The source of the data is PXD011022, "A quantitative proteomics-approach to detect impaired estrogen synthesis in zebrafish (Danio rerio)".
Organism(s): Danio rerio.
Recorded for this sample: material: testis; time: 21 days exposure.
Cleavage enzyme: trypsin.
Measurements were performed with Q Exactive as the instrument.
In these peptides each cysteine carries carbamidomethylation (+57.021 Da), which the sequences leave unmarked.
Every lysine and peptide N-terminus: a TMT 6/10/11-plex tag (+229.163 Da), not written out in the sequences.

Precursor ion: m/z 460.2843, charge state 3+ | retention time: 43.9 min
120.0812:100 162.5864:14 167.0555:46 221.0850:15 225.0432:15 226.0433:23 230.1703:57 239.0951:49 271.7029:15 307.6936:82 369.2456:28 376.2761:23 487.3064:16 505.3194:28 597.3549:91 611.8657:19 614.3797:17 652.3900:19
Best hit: RLDIFEK, probability 0.95
Calculated mass: 1377.8386 Da
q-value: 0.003
Neutral mass: 1377.831 Da
Residues the ladder does not order: R1-D3
Matched peaks:
imm(F) 120.0812
cleaved tag 230.1703
b3^2 307.6936
y1 376.2761
y2-18 487.3064
y2 505.3194
b3-17 597.3549
b3 614.3797
y3 652.3900